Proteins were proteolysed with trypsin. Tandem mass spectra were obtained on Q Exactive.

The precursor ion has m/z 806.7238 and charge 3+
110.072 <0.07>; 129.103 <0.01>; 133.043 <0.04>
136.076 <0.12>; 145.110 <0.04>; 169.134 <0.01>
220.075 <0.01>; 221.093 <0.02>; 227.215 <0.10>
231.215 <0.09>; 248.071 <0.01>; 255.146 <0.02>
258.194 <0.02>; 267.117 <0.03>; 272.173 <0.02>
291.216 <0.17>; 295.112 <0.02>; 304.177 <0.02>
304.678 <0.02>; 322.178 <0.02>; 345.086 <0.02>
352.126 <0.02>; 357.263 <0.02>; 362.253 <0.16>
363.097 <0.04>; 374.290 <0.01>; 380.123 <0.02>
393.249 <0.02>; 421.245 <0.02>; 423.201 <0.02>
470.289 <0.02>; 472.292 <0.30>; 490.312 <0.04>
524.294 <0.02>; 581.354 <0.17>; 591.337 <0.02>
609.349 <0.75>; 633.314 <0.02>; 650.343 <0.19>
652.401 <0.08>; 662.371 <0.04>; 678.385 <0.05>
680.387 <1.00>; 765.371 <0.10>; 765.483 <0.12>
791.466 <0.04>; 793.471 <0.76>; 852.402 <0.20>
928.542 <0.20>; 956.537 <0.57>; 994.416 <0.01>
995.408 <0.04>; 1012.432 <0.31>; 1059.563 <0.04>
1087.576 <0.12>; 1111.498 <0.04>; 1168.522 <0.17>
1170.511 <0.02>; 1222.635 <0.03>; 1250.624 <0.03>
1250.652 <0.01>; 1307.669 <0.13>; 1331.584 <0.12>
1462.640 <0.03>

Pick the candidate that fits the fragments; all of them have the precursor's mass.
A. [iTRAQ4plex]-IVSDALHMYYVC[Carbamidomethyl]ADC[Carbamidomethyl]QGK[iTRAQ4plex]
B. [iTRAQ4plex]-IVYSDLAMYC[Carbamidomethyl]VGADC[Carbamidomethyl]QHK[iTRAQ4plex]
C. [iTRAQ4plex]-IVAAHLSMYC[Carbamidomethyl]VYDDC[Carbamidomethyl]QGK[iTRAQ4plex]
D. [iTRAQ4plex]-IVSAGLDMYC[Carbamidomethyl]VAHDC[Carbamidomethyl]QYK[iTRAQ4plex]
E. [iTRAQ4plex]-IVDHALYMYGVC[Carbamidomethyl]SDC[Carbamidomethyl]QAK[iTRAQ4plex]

Answer: E
Matching b and y ions: 3 for A, 3 for B, 3 for C, 3 for D and 20 for E.

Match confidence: almost certain, 99%
Fragment annotation: {"imm H": 110.072, "imm C(cam)": 133.043, "imm Y": 136.076, "tag ion": 145.110, "internal-C[Carbamidomethyl]S-CO": 220.075, "internal-YG": 221.093, "internal-C[Carbamidomethyl]S": 248.071, "b1": 258.194, "internal-YM-CO": 267.117, "y1": 291.216, "internal-YM": 295.112, "internal-C[Carbamidomethyl]SD-H2O": 345.086, "b2": 357.263, "y2": 362.253, "internal-C[Carbamidomethyl]SD": 363.097, "internal-VDHA": 423.201, "b3": 472.292, "y3": 490.312, "a4": 581.354, "b4-H2O": 591.337, "b4": 609.349, "y4-NH3": 633.314, "y4": 650.343, "b5-H2O": 662.371, "b5": 680.387, "y5": 765.371, "b6": 793.471, "y6": 852.402, "a7": 928.542, "b7": 956.537, "y7-H2O": 994.416, "y7-NH3": 995.408, "y7": 1012.432, "b8": 1087.576, "y8": 1111.498, "y9": 1168.522, "b10": 1307.669, "y10": 1331.584, "y11": 1462.640}